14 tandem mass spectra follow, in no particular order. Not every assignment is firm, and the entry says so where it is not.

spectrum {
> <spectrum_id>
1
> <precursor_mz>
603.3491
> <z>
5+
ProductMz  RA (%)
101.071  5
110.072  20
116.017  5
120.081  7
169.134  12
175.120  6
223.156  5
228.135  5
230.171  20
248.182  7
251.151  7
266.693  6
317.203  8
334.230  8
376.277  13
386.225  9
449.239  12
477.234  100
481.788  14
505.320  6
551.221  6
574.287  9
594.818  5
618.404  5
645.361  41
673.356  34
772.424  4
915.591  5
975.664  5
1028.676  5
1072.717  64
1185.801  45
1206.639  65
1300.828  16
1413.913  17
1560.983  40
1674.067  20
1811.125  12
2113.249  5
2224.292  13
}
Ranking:
1) [+229.1629]-SC[+57.0215]PVVQSSQHLFLDLPK[+229.1629]LEK[+229.1629] - 99%
Mods: a TMT 6/10/11-plex tag on the N-terminus, carbamidomethylation on C2, a TMT 6/10/11-plex tag on K17 and a TMT 6/10/11-plex tag on K20; Bonds covered: 17 of 19
Labelled peaks:
imm. Q: 101.071
imm. H: 110.072
imm. F: 120.081
int. HL-CO: 223.156
int. VQ: 228.135
tag ion: 230.171
int. HL: 251.151
b1+: 317.203
y1+: 376.277
a2+: 449.239
b2+: 477.234
y2+: 505.320
b3+: 574.287
y3+: 618.404
a4+: 645.361
b4+: 673.356
b5+: 772.424
y4+: 975.664
y5+: 1072.717
y6+: 1185.801
y7+: 1300.828
y8+: 1413.913
y9+: 1560.983
y10+: 1674.067
y11+: 1811.125
y14+: 2113.249
y15-NH3+: 2224.292

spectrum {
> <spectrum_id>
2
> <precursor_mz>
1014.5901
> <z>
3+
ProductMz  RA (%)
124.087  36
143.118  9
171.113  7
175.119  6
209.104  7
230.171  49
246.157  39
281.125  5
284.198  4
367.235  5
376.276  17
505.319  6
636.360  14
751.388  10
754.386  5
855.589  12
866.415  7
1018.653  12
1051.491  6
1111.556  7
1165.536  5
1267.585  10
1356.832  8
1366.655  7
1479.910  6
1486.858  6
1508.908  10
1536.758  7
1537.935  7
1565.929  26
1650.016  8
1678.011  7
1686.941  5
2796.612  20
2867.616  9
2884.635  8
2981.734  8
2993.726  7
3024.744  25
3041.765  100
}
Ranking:
1) [+229.1629]-ALK[+229.1629]EANGYVLFGK[+229.1629]PM[+15.9949]VVQFAR - 60%
Labelled peaks:
y1+: 175.119
tag ion: 230.171
y2+: 246.157
b19+: 2796.612
b20+: 2867.616
precursor+: 3041.765

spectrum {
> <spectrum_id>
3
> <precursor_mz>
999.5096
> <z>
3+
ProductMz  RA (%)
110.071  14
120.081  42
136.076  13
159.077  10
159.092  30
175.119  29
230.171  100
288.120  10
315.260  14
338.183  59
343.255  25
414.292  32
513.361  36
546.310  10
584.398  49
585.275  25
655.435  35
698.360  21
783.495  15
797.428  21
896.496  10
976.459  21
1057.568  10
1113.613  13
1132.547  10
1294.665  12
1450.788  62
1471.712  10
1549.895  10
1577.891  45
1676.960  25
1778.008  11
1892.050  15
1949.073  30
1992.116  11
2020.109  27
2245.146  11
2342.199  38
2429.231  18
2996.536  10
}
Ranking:
1) [+229.1629]-NTTWEDVGLWDPSLTK[+229.1629]NQDYR - 90%
Mods: a TMT 6/10/11-plex tag on the N-terminus and a TMT 6/10/11-plex tag on K16; Bonds covered: 6 of 20
Labelled peaks:
imm. Y: 136.076
imm. W: 159.092
y1+: 175.119
tag ion: 230.171
y2+: 338.183
b3+: 546.310
b6+: 976.459
b8+: 1132.547
y10+: 1450.788
precursor+: 2996.536

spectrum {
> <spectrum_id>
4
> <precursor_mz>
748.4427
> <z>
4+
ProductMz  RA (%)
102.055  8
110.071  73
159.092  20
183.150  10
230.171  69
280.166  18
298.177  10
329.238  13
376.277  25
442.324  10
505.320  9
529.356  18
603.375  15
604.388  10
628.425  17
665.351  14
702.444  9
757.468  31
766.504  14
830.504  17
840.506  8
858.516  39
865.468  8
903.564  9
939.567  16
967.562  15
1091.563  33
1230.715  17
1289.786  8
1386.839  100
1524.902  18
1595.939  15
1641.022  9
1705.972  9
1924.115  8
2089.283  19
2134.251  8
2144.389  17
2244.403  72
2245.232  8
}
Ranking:
1) [+229.1629]-VLSVETPLSIQAHPNK[+229.1629]ELAEK[+229.1629] - 99%
Mods: a TMT 6/10/11-plex tag on the N-terminus, a TMT 6/10/11-plex tag on K16 and a TMT 6/10/11-plex tag on K21; Bonds covered: 10 of 20
Labelled peaks:
imm. E: 102.055
imm. H: 110.071
tag ion: 230.171
y3-NH3++: 280.166
int. PLS: 298.177
b1+: 329.238
y1+: 376.277
b2+: 442.324
y2+: 505.320
b3+: 529.356
b4+: 628.425
b5+: 757.468
b6-H2O+: 840.506
b6+: 858.516
y7+: 1289.786
y8+: 1386.839
y11-NH3+: 1705.972

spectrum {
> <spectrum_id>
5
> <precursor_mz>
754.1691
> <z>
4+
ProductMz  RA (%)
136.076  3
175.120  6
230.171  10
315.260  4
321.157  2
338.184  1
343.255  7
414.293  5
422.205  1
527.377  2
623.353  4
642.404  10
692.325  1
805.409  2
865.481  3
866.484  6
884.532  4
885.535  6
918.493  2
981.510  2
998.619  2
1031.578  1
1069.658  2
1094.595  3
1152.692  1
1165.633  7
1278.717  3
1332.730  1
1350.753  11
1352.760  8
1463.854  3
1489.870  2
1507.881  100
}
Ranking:
1) [+229.1629]-SC[+57.0215]SQLLLYELQSAVSEENK[+229.1629]K[+229.1629] - 60%
Labelled peaks:
imm. Y: 136.076
tag ion: 230.171
b4+: 692.325
b5+: 805.409
b6+: 918.493
b7+: 1031.578

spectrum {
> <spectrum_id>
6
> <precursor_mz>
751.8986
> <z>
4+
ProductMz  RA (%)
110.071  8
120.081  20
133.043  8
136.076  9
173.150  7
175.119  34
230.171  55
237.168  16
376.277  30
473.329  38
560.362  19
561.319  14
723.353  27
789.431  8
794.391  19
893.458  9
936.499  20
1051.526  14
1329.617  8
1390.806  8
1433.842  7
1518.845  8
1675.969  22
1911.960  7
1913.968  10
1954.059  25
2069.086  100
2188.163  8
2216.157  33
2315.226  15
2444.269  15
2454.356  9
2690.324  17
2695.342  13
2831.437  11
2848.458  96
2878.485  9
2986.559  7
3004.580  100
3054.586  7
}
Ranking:
1) [+229.1629]-AEK[+229.1629]EC[+57.0215]K[+229.1629]IEYDDFVEC[+57.0215]LLR - 90%
Mods: a TMT 6/10/11-plex tag on the N-terminus, a TMT 6/10/11-plex tag on K3, carbamidomethylation on C5, a TMT 6/10/11-plex tag on K6 and carbamidomethylation on C15; Bonds covered: 8 of 17
Labelled peaks:
imm. F: 120.081
imm. C(cam): 133.043
imm. Y: 136.076
y1+: 175.119
tag ion: 230.171
y4+: 561.319
y6+: 789.431
y7+: 936.499
y8+: 1051.526
y10+: 1329.617
b6+: 1433.842
b8+: 1675.969
y13-NH3+: 1911.960
b10+: 1954.059
b11+: 2069.086
a12+: 2188.163
b12+: 2216.157
b13+: 2315.226
b14+: 2444.269
precursor+: 3004.580

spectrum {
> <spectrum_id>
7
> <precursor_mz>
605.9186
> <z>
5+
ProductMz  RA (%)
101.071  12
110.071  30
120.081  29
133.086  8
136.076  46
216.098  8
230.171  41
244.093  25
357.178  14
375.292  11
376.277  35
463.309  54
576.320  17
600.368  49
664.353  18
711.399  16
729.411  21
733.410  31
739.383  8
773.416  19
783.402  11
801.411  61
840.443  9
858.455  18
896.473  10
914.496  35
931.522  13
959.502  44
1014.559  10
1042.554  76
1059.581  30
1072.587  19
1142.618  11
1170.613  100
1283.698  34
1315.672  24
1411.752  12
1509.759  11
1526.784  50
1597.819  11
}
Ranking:
1) [+229.1629]-EFASHLQQLQDALNELTEEHSK[+229.1629] - 99%
Mods: a TMT 6/10/11-plex tag on the N-terminus and a TMT 6/10/11-plex tag on K22; Bonds covered: 17 of 21
Labelled peaks:
imm. Q: 101.071
imm. H: 110.071
imm. F: 120.081
int. QD-CO: 216.098
tag ion: 230.171
int. QD: 244.093
int. LQD: 357.178
y1+: 376.277
y2+: 463.309
y3+: 600.368
b4+: 664.353
y4-H2O+: 711.399
y4+: 729.411
a5+: 773.416
b5-H2O+: 783.402
b5+: 801.411
y5-H2O+: 840.443
y5+: 858.455
b6+: 914.496
y6+: 959.502
a7+: 1014.559
b7+: 1042.554
y7+: 1072.587
a8+: 1142.618
b8+: 1170.613
b9+: 1283.698
y9+: 1315.672
b10+: 1411.752
b11-NH3+: 1509.759
b11+: 1526.784
b12+: 1597.819

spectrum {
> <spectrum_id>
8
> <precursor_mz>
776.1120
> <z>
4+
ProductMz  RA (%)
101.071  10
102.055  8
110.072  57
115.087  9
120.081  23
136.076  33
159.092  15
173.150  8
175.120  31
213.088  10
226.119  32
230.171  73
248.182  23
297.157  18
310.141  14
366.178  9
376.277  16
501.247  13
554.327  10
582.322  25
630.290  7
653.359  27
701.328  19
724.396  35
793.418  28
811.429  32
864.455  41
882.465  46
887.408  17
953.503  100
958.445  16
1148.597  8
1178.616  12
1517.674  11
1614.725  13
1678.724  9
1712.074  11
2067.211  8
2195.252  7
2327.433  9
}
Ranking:
1) [+229.1629]-QSHAASAAPQASSPPDYTM[+15.9949]AWAEYYR - 99%
Mods: a TMT 6/10/11-plex tag on the N-terminus and oxidation on M19; Bonds covered: 14 of 25
Labelled peaks:
imm. Q: 101.071
imm. E: 102.055
imm. H: 110.072
imm. Y: 136.076
imm. W: 159.092
y1+: 175.120
int. PD: 213.088
int. PQ: 226.119
tag ion: 230.171
int. APQ: 297.157
int. PPD: 310.141
y3+: 501.247
a3+: 554.327
b3+: 582.322
y4+: 630.290
b4+: 653.359
y5+: 701.328
b5+: 724.396
b6-H2O+: 793.418
b6+: 811.429
b7-H2O+: 864.455
b7+: 882.465
y6+: 887.408
b8+: 953.503
y7+: 958.445
b10+: 1178.616
y12-CH4SO+: 1517.674
y13-CH4SO+: 1614.725
y13+: 1678.724

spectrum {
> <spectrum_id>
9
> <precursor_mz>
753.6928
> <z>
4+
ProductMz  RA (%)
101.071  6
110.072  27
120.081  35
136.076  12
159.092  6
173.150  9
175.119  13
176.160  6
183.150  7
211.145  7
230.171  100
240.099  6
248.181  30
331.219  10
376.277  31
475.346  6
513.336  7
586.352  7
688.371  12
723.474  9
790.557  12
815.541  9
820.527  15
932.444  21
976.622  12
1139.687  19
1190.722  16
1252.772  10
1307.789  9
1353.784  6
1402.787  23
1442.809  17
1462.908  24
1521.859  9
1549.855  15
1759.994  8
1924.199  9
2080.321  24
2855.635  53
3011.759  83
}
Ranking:
1) [+229.1629]-TIEDEDLK[+229.1629]FPLIYGEGK[+229.1629]K[+229.1629] - 99%
Mods: a TMT 6/10/11-plex tag on the N-terminus, a TMT 6/10/11-plex tag on K8, a TMT 6/10/11-plex tag on K17 and a TMT 6/10/11-plex tag on K18; Bonds covered: 10 of 17
Labelled peaks:
imm. F: 120.081
imm. Y: 136.076
tag ion: 230.171
b1+: 331.219
y1+: 376.277
b4+: 688.371
y3+: 790.557
b6+: 932.444
y5+: 976.622
y6+: 1139.687
y7+: 1252.772
b8+: 1402.787
y9+: 1462.908
a9+: 1521.859
b9+: 1549.855
b11+: 1759.994
y12+: 2080.321
precursor+: 3011.759

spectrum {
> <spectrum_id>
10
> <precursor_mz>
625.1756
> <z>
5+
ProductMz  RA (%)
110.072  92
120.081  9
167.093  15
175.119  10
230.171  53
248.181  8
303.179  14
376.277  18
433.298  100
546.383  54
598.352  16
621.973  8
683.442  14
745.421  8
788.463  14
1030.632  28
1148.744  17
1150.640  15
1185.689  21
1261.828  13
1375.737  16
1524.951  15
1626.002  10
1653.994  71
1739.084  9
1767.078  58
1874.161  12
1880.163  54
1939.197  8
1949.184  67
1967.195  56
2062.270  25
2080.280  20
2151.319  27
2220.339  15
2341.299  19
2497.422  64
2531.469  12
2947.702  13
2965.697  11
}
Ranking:
1) [+229.1629]-K[+229.1629]SAVADK[+229.1629]HELLSLASSNHLGK[+229.1629] - 99%
Mods: a TMT 6/10/11-plex tag on the N-terminus, a TMT 6/10/11-plex tag on K1, a TMT 6/10/11-plex tag on K7 and a TMT 6/10/11-plex tag on K21; Bonds covered: 12 of 20
Labelled peaks:
imm. H: 110.072
tag ion: 230.171
y1+: 376.277
y2+: 433.298
y3+: 546.383
y4+: 683.442
b6+: 1030.632
b8+: 1524.951
a9+: 1626.002
b9+: 1653.994
a10+: 1739.084
b10+: 1767.078
b11+: 1880.163
a12+: 1939.197
b12-H2O+: 1949.184
b12+: 1967.195
b13-H2O+: 2062.270
b13+: 2080.280
b14+: 2151.319
b15-H2O+: 2220.339

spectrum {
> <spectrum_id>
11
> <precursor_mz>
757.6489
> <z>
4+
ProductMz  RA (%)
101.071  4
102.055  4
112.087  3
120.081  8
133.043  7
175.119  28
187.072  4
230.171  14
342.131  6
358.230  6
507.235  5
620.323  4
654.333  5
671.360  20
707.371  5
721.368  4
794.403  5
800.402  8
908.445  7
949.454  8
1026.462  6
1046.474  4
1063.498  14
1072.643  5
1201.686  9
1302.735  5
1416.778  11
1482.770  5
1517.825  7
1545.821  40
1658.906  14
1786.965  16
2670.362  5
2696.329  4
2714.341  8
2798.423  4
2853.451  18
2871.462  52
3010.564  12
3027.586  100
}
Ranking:
1) [+229.1629]-QVEK[+229.1629]EETNEIQVVNEEPQRDR - 99%
Mods: a TMT 6/10/11-plex tag on the N-terminus and a TMT 6/10/11-plex tag on K4; Bonds covered: 11 of 20
Labelled peaks:
imm. Q: 101.071
imm. E: 102.055
imm. R-NH3: 112.087
y1+: 175.119
tag ion: 230.171
b1+: 358.230
y5-NH3+: 654.333
y5+: 671.360
y6+: 800.402
y8-NH3+: 1026.462
b5+: 1072.643
b6+: 1201.686
b7+: 1302.735
b8+: 1416.778
y12+: 1482.770
a9+: 1517.825
b9+: 1545.821
b10+: 1658.906
b11+: 1786.965
y20+: 2670.362
b20+: 2853.451
precursor+: 3027.586

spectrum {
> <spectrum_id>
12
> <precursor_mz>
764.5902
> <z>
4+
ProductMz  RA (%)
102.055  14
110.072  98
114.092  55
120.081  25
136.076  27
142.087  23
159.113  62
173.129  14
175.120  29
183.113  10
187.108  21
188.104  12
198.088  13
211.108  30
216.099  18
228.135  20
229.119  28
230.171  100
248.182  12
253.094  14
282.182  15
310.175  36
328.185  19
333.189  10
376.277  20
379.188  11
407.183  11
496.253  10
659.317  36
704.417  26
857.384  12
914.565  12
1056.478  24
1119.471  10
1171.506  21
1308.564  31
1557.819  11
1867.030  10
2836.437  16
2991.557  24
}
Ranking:
1) [+42.0106]-VSVINTVDTSHEDMIHDAQM[+15.9949]DYYGTR - 70%
2) [+42.0106]-VSVINTVDTSHEDM[+15.9949]IHDAQMDYYGTR - 20%
Positional isomers that this scan does not fully resolve.
Labelled peaks under the best match:
imm. E: 102.055
imm. H: 110.072
a1+: 114.092
imm. Y: 136.076
b1+: 142.087
int. SV-CO: 159.113
y1+: 175.120
int. SV: 187.108
int. NT-CO: 188.104
int. NT-H2O: 198.088
b2-H2O+: 211.108
int. NT: 216.099
int. IN: 228.135
b2+: 229.119
int. HD: 253.094
b3-H2O+: 310.175
b3+: 328.185
y3+: 333.189
y4+: 496.253
y5+: 659.317
y7-CH4SO+: 857.384
y9-CH4SO+: 1056.478
y10-CH4SO+: 1171.506
y11-CH4SO+: 1308.564

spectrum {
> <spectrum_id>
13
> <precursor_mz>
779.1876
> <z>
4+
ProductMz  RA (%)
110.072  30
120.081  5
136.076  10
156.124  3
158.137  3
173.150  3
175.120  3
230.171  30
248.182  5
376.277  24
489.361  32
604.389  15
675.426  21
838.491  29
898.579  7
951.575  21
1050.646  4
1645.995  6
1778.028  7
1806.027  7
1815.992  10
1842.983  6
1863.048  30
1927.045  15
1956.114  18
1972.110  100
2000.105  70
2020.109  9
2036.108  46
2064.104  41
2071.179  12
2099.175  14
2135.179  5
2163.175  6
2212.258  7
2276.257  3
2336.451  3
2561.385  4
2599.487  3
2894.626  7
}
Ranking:
1) [+229.1629]-M[+15.9949]LK[+229.1629]DK[+229.1629]FNEC[+57.0215]GHVLYADIK[+229.1629] - 90%
Mods: a TMT 6/10/11-plex tag on the N-terminus, oxidation on M1, a TMT 6/10/11-plex tag on K3, a TMT 6/10/11-plex tag on K5, carbamidomethylation on C9 and a TMT 6/10/11-plex tag on K18; Bonds covered: 8 of 17
Labelled peaks:
imm. H: 110.072
imm. F: 120.081
imm. Y: 136.076
tag ion: 230.171
y1+: 376.277
y2+: 489.361
y3+: 604.389
y4+: 675.426
y5+: 838.491
b4-CH4SO+: 898.579
y6+: 951.575
y7+: 1050.646
b8-CH4SO+: 1645.995
b9-CH4SO+: 1806.027
b10-CH4SO+: 1863.048
b10+: 1927.045
b11-CH4SO+: 2000.105
a11+: 2036.108
b11+: 2064.104
b12-CH4SO+: 2099.175
a12+: 2135.179
b12+: 2163.175
b13-CH4SO+: 2212.258
b13+: 2276.257
b16-CH4SO+: 2561.385

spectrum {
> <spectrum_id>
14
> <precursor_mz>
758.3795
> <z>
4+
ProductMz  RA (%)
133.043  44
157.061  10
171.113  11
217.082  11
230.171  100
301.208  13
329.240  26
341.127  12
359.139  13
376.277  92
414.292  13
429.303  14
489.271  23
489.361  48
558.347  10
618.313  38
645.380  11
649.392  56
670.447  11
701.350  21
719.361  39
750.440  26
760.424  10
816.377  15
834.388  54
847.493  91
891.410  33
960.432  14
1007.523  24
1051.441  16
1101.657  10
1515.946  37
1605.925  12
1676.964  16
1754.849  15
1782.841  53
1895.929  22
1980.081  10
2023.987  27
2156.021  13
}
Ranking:
1) [+229.1629]-VC[+57.0215]ETDGC[+57.0215]SSEAK[+229.1629]LQC[+57.0215]PTC[+57.0215]IK[+229.1629] - 99%
Mods: a TMT 6/10/11-plex tag on the N-terminus, carbamidomethylation on C2, carbamidomethylation on C7, a TMT 6/10/11-plex tag on K12, carbamidomethylation on C15, carbamidomethylation on C18 and a TMT 6/10/11-plex tag on K20; Bonds covered: 17 of 19
Labelled peaks:
imm. C(cam): 133.043
int. TD: 217.082
tag ion: 230.171
b1+: 329.240
int. C[+57.0215]PT-H2O: 341.127
int. C[+57.0215]PT: 359.139
y1+: 376.277
int. AK[+229.1629]: 429.303
b2+: 489.271
y2+: 489.361
int. EAK[+229.1629]: 558.347
b3+: 618.313
int. SEAK[+229.1629]: 645.380
y3+: 649.392
int. AK[+229.1629]LQ: 670.447
b4-H2O+: 701.350
b4+: 719.361
y4+: 750.440
b5-H2O+: 816.377
b5+: 834.388
y5+: 847.493
b6+: 891.410
y6+: 1007.523
b7+: 1051.441
y9+: 1605.925
y10+: 1676.964
a12+: 1754.849
b12+: 1782.841
b13+: 1895.929
y13+: 1980.081
b14+: 2023.987

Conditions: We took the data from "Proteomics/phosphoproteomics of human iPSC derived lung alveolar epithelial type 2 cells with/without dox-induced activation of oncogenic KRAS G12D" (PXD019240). Origin (species): Homo sapiens. Digestion protease: trypsin. Source instrument: Q Exactive HF-X. Fragments with a clear isotope pattern were recalculated as singly charged ions.